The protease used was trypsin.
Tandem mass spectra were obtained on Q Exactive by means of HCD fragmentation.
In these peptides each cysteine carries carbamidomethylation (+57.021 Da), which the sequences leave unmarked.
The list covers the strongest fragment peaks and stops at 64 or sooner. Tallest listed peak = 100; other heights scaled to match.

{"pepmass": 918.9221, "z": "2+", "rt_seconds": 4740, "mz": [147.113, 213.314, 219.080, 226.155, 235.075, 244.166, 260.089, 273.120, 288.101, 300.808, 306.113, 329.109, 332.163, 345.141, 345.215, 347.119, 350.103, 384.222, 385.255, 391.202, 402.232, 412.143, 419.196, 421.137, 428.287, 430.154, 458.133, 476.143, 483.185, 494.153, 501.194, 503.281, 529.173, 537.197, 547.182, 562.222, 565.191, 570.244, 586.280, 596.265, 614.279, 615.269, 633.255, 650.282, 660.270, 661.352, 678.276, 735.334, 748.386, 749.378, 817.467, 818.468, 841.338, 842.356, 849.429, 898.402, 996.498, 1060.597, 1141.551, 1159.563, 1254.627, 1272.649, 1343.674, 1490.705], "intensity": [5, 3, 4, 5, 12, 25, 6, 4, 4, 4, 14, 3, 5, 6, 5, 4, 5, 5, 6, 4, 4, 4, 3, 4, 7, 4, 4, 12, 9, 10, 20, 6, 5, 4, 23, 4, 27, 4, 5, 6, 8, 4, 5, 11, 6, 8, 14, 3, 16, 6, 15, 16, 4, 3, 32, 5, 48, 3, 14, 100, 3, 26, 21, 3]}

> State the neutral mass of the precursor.
That works out to 1835.830 Da: (m/z − 1.00728) × 2.

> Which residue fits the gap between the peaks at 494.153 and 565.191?
Peak-to-peak difference 71.038; matches alanine (A), residue mass 71.037.

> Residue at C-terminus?
Lysine, i.e. K.

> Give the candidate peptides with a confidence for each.
#1 SGDSM[+15.9949]AIYFTSGTTGTPK, 0.99

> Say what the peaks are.
147.113	y1
244.166	y2
345.215	y3
402.232	y4
503.281	y5
661.352	y7
748.386	y8
849.429	y9
996.498	y10
1159.563	y11
1272.649	y12
1343.674	y13
1490.705	y14
260.089	b3
347.119	b4
494.153	b5
565.191	b6
678.276	b7
841.338	b8
226.155	y2-H2O
384.222	y4-H2O
1141.551	y11-H2O
1254.627	y12-H2O
329.109	b4-H2O
430.154	b5-CH4SO
476.143	b5-H2O
501.194	b6-CH4SO
547.182	b6-H2O
614.279	b7-CH4SO
660.270	b7-H2O
537.197	a6
650.282	a7
219.080	internal M[+15.9949]A
235.075	internal SM[+15.9949]
288.101	internal SM[+15.9949]A-H2O
306.113	internal SM[+15.9949]A
332.163	internal M[+15.9949]AI
350.103	internal DSM[+15.9949]
419.196	internal SM[+15.9949]AI
421.137	internal DSM[+15.9949]A

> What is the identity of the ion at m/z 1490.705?
That peak, m/z 1490.705, is y14: the last 14 residues (MAIYFTSGTTGTPK), charge 1+.

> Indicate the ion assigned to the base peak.
mz=1159.563; ion=y11; description=the last 11 residues (YFTSGTTGTPK), charge 1+

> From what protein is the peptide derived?
Acyl-coenzyme A synthetase ACSM5, mitochondrial (Acsm5, Q6AYT9), residues 220 to 237 (other genes whose proteins hold it: 1).

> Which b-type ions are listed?
b3, b4, b5, b6, b7 and b8.